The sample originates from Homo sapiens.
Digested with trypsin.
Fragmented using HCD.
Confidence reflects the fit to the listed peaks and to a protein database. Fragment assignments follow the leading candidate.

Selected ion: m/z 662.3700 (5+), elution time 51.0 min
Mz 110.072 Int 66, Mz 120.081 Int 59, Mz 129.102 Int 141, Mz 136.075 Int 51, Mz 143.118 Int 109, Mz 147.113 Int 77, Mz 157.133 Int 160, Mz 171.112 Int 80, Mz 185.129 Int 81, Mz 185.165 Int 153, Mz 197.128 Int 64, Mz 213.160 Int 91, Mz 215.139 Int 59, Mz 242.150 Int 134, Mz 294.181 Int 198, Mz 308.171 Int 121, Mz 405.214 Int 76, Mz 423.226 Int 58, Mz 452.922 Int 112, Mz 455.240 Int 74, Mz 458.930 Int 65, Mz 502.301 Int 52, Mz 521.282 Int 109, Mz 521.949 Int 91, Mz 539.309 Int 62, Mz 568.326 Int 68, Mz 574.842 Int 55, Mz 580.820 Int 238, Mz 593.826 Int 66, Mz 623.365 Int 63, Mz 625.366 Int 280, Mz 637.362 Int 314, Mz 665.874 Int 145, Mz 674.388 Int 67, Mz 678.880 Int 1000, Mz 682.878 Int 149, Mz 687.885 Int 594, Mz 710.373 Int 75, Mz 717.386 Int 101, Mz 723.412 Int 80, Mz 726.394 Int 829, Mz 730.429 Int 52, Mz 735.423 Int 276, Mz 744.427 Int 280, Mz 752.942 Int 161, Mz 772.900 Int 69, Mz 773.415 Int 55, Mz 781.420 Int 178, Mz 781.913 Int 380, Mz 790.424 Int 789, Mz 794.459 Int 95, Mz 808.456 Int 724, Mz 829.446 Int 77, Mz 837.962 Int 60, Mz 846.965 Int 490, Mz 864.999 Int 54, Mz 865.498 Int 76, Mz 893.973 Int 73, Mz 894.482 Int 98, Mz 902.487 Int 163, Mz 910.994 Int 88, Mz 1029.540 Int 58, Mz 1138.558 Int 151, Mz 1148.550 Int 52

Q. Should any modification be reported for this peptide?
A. None.

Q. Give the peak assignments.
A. 678.880 is b12-H2O^2 | 726.394 is y13^2 | 790.424 is y14^2 | 808.456 is b14^2 | 687.885 is b12^2 | 846.965 is y15^2 | 781.913 is y14-NH3^2 | 637.362 is b11^2 | 744.427 is b13^2 | 625.366 is y11^2 | 735.423 is b13-H2O^2 | 580.820 is b10^2 | 294.181 is y2 | 781.420 is y14-H2O^2 | 902.487 is y16-NH3^2 | 682.878 is y12^2 | 129.102 is y1-H2O | 242.150 is int LQ | 308.171 is b3 | 143.118 is a2 | 717.386 is y13-H2O^2 | 910.994 is y16^2 | 171.112 is b2 | 147.113 is y1 | 865.498 is b15^2 13C | 405.214 is y3-H2O | 455.240 is b4 | 568.326 is b5 | 110.072 is immonium H | 458.930 is b12^3 | 197.128 is int LT-H2O | 539.309 is b14^3 | 837.962 is y15-H2O^2 | 120.081 is immonium F | 215.139 is int LT | 423.226 is y3 | 574.842 is y10^2 | 864.999 is b15^2

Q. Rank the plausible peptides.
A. VAHFIHRGIELTLQIQSDTGVRATLKEFK [very high]

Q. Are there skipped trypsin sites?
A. Yes: after R7, R22 and K26 (3 in all).

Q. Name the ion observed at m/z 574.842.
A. The peak at m/z 574.842 belongs to y10^2, i.e. the last 10 residues (GVRATLKEFK), charge 2+.

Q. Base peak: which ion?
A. The identity of the m/z 678.880 peak is b12-H2O^2: the first 12 residues (VAHFIHRGIELT), charge 2+ after loss of water.

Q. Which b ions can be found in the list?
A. b2, b3, b4, b5, b10, b11, b12, b13, b14 and b15.